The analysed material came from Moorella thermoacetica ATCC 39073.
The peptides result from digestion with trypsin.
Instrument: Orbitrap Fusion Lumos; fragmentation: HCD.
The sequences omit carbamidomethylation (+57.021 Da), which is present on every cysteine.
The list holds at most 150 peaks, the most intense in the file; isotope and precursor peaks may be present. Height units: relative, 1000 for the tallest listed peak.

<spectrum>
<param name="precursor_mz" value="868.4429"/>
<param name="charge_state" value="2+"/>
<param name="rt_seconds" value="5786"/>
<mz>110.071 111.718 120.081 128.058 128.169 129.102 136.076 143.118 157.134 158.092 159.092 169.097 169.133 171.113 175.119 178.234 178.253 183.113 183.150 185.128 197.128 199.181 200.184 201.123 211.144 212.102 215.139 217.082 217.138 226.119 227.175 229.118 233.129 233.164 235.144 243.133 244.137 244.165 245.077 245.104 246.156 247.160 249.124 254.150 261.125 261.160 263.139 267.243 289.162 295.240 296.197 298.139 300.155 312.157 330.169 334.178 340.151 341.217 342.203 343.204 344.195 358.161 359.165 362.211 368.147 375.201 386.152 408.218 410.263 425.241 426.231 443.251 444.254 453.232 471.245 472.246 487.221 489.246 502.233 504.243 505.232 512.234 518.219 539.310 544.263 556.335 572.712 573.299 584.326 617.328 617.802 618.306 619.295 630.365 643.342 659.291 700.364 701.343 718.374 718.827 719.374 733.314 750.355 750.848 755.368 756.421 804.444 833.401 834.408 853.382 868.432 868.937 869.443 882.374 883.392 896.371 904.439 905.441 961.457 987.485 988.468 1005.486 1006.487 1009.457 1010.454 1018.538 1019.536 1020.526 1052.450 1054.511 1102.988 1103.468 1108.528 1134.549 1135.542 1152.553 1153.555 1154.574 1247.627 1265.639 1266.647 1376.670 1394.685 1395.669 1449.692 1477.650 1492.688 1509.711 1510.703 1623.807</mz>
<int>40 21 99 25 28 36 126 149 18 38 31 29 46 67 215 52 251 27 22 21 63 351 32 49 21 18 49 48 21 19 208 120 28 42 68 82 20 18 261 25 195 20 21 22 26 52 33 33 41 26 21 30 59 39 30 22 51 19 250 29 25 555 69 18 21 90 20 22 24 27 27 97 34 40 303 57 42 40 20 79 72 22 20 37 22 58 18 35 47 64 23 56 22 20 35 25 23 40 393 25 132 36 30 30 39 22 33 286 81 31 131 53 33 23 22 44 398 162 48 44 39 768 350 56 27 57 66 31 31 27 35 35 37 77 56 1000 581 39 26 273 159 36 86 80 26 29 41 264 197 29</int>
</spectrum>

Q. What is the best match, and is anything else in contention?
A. ILDELFTADTIEEAR
Reliability: 99%
Other contenders: nothing close

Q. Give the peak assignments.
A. 120.081: imm(F); 158.092: y1-NH3; 175.119: y1; 197.128: internal TI-H2O; 199.181: a2; 200.184: a2 isotope; 201.123: internal LD-CO; 215.139: internal TI; 217.082: internal DT; 227.175: b2; 229.118: internal LD; 233.164: internal LF-CO; 243.133: internal EL; 244.137: internal EL isotope; 245.077: internal DE; 246.156: y2; 247.160: y2 isotope; 249.124: internal FT; 261.160: internal LF; 312.157: internal DTI-H2O; 330.169: internal DTI; 340.151: internal LDE-H2O; 342.203: b3; 343.204: b3 isotope; 344.195: internal LFT-H2O; 358.161: internal LDE; 359.165: internal LDE isotope; 362.211: internal LFT; 375.201: y3; 443.251: a4; 444.254: a4 isotope; 453.232: b4-H2O; 471.245: b4; 472.246: b4 isotope; 487.221: y4-NH3; 504.243: y4; 505.232: internal DELF; 556.335: a5; 584.326: b5; 617.328: y5; 700.364: y6-H2O; 701.343: y6-NH3; 718.374: y6; 719.374: y6 isotope; 833.401: y7; 834.408: y7 isotope; 904.439: y8; 905.441: y8 isotope; 987.485: y9-H2O; 988.468: y9-NH3; 1005.486: y9; 1006.487: y9 isotope; 1134.549: y10-H2O; 1152.553: y10; 1153.555: y10 isotope; 1247.627: y11-H2O; 1265.639: y11; 1266.647: y11 isotope; 1376.670: y12-H2O; 1394.685: y12; 1492.688: y13-NH3; 1509.711: y13; 1510.703: y13 isotope

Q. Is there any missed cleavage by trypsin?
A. The peptide contains none.

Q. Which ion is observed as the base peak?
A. The m/z 1152.553 peak is y10, meaning the last 10 residues (FTADTIEEAR), charge 1+.